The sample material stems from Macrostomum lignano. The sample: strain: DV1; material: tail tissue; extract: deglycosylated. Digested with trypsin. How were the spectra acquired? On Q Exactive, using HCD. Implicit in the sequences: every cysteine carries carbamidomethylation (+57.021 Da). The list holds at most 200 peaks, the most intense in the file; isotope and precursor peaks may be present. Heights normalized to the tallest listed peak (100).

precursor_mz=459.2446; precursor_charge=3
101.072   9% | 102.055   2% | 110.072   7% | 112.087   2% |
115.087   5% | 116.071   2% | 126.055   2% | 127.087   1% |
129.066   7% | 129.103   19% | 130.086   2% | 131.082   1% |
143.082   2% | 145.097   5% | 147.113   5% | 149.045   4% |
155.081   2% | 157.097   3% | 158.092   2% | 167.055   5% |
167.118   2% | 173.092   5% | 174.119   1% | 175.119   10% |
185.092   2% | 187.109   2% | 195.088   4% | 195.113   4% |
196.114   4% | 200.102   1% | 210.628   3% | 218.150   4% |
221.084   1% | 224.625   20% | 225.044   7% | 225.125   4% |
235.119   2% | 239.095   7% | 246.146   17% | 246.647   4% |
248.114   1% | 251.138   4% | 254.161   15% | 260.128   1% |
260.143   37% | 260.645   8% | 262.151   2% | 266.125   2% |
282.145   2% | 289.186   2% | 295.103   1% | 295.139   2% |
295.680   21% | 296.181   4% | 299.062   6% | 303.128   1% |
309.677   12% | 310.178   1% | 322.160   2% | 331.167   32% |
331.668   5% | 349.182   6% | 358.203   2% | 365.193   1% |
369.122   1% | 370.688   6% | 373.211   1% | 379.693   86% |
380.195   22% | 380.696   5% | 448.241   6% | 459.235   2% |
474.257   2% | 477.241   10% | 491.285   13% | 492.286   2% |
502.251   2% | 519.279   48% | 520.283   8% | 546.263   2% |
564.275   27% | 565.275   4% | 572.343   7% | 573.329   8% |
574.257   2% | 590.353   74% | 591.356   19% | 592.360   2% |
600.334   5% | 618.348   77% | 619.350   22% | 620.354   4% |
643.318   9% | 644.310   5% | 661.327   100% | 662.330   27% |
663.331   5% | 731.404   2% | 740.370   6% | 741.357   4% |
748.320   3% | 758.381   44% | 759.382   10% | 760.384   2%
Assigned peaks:
* 175.119 = y1
* 262.151 = y2
* 349.182 = y3
* 477.241 = y4
* 564.275 = y5
* 661.327 = y6
* 331.167 = y6 2+
* 758.381 = y7
* 379.693 = y7 2+
* 254.161 = b2
* 448.241 = b4
* 224.625 = b4 2+
* 519.279 = b5
* 260.143 = b5 2+
* 618.348 = b6
* 309.677 = b6 2+
* 358.203 = b7 2+
* 158.092 = y1-NH3
* 546.263 = y5-H2O
* 643.318 = y6-H2O
* 322.160 = y6-H2O 2+
* 740.370 = y7-H2O
* 741.357 = y7-NH3
* 370.688 = y7-H2O 2+
* 373.211 = b3-H2O
* 187.109 = b3-H2O 2+
* 502.251 = b5-NH3
* 251.138 = b5-H2O 2+
* 600.334 = b6-H2O
* 491.285 = a5
* 590.353 = a6
* 129.066 = internal GA
* 157.097 = internal PS-CO
* 167.118 = internal PP-CO
* 185.092 = internal PS
* 195.088 = internal HG
* 195.113 = internal PP
* 235.119 = internal PH
* 266.125 = internal HGA
* 282.145 = internal PPS
* 303.128 = internal SQS
* 365.193 = internal HGAV
* 101.072 = Imm-Q
* 110.072 = Imm-H
* 112.087 = Imm-R-NH3
* 225.125 = b4 2+ isotope
* 260.645 = b5 2+ isotope
* 310.178 = b6 2+ isotope
* 331.668 = y6 2+ isotope
* 380.195 = y7 2+ isotope
* 380.696 = y7 2+ 2nd isotope
* 492.286 = a5 isotope
* 520.283 = b5 isotope
* 565.275 = y5 isotope
* 591.356 = a6 isotope
* 592.360 = a6 2nd isotope
* 619.350 = b6 isotope
* 620.354 = b6 2nd isotope
* 662.330 = y6 isotope
* 663.331 = y6 2nd isotope
* 759.382 = y7 isotope
* 760.384 = y7 2nd isotope
Top candidate: RPHGAVPPSQSSR
Match confidence: 99%
Mods: none; Theoretical neutral mass: 1374.7116 Da; Mass error: +0.2 ppm; Cleavages seen: 10 of 12; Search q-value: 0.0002; Measured neutral mass: 1374.712 Da; Residues whose order the peaks leave open: R1-P2, H3-G4